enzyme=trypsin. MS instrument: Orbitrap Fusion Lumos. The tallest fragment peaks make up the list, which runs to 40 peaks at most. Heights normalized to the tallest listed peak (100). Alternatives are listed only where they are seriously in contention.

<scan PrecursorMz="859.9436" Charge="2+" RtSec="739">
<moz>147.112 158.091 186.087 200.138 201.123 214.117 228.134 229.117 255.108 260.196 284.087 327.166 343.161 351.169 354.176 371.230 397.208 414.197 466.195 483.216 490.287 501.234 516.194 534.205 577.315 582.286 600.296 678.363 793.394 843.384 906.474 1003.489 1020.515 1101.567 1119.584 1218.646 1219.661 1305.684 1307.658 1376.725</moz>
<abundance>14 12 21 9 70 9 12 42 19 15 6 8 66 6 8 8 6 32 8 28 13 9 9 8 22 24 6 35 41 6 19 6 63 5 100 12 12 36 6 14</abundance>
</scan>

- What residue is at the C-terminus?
  K = lysine.

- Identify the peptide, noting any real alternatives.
  1. DLNASVVNIDTSTEIK (99%)

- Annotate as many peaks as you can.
  1119.584 [y10], 201.123 [a2], 343.161 [b3], 1020.515 [y9], 229.117 [b2], 793.394 [y7], 1305.684 [y12], 678.363 [y6], 414.197 [b4], 483.216 [b5-18], 582.286 [b6-18], 577.315 [y5], 186.087 [int(NA)], 906.474 [y8], 260.196 [y2], 147.112 [y1], 1376.725 [y13], 490.287 [y4], 228.134 [int(LN)], 158.091 [int(NA-28)], 1218.646 [y11], 214.117 [int(VN)], 200.138 [int(LN-28)], 501.234 [b5], 371.230 [y3-18], 1003.489 [y9-17], 600.296 [b6], 1101.567 [y10-18]

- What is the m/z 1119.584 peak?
  m/z 1119.584 is assigned as y10, that is, the last 10 residues (VNIDTSTEIK), charge 1+.

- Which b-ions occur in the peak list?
  b2, b3, b4, b5 and b6.